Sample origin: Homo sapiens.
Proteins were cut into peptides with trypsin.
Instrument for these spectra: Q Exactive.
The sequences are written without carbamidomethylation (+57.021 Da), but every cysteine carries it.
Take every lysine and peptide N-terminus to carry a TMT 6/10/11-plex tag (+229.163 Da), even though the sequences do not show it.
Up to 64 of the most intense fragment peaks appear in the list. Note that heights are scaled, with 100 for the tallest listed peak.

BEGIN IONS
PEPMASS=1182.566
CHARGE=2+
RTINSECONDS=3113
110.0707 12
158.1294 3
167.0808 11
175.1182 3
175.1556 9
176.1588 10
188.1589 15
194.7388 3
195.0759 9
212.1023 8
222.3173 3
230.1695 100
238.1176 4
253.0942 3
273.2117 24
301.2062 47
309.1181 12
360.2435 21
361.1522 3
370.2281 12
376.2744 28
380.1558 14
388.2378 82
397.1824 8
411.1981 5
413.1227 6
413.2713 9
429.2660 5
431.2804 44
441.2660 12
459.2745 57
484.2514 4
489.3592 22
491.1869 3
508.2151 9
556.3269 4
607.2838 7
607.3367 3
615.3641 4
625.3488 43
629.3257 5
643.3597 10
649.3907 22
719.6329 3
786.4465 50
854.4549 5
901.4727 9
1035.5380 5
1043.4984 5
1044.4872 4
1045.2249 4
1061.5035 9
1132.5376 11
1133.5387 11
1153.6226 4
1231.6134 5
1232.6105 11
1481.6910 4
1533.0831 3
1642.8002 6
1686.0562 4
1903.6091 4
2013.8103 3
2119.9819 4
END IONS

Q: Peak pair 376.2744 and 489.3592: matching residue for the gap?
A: Observed difference: 113.0848. Matching residue: leucine or isoleucine (L/I). Residue mass: 113.0841.

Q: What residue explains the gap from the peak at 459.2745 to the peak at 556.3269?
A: The two peaks differ by 97.0524; this matches proline (P), residue mass 97.0528.

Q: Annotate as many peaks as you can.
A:
376.2744	y1 +K
489.3592	y2 +L
649.3907	y3 +C
786.4465	y4 +H
901.4727	y5 +D
1061.5035	y6 +C
1132.5376	y7 +A
1231.6134	y8 +V
301.2062	b1 +A
388.2378	b2 +S
459.2745	b3 +A
556.3269	b4 +P
1043.4984	y6-H2O
370.2281	b2-H2O
441.2660	b3-H2O
625.3488	b5-H3PO4
1035.5380	b9-H3PO4
273.2117	a1
360.2435	a2
431.2804	a3
212.1023	int PN
253.0942	int DH
411.1981	int PNAQ
413.1227	int CDH
110.0707	imm. H
230.1695	tag ion
1133.5387	y7 13C

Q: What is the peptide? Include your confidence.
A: ASAPS(+79.97)PNAQVACDHCLK
Confidence: confident, 99%

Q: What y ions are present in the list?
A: y1, y2, y3, y4, y5, y6, y7 and y8.

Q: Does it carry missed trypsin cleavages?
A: Count: 0.

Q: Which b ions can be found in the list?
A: b1, b2, b3 and b4.